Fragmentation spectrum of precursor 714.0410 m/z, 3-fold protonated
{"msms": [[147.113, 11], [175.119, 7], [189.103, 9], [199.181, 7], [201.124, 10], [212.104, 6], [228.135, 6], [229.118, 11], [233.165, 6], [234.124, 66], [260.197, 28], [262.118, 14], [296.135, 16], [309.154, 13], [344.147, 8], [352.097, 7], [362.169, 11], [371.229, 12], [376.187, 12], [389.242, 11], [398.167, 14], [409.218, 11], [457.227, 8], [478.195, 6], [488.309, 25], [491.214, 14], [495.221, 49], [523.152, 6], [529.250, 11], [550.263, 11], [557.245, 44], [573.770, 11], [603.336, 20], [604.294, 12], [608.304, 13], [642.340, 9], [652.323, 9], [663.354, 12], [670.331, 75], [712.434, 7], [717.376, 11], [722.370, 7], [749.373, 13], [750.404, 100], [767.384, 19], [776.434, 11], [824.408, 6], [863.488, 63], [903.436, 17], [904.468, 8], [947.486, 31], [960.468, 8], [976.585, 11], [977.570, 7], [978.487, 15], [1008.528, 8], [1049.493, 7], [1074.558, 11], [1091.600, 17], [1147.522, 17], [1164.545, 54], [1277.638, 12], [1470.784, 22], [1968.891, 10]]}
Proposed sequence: [Carbamidomethyl]-GFTGHIPPNADLIFDVELK (moderate)
Interpreted peaks: 147.113 y1 | 260.197 y2 | 389.242 y3 | 488.309 y4 | 603.336 y5 | 750.404 y6 | 863.488 y7 | 1091.600 y9 | 1470.784 y13 | 262.118 b2 | 557.245 b5 | 670.331 b6 | 767.384 b7 | 978.487 b9 | 1164.545 b11 | 1277.638 b12 | 371.229 y3-H2O | 652.323 b6-H2O | 749.373 b7-H2O | 960.468 b9-H2O | 1147.522 b11-NH3 | 573.770 b11-H2O²⁺ | 234.124 a2 | 529.250 a5 | 642.340 a6 | 201.124 internal DL-CO | 212.104 internal PN | 229.118 internal DL | 296.135 internal TGH | 309.154 internal PPN | 344.147 internal DVE | 362.169 internal FDV | 376.187 internal IFD | 398.167 internal PNAD | 409.218 internal TGHI | 457.227 internal DVEL | 491.214 internal FDVE | 495.221 internal PPNAD | 608.304 internal PPNADL

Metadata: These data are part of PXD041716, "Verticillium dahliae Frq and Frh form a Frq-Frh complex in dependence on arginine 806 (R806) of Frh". Organism: Verticillium dahliae JR2. Recorded for this sample: strain: JR2; material: mycelium; medium: simulated xylem medium; time: 2 days; extract: GFP pull-down eluate. Proteins were proteolysed with trypsin. The experiment used Q Exactive HF as its mass spectrometer. The peak lists were processed by MaxQuant, which moves fragments of known charge to their 1+ m/z.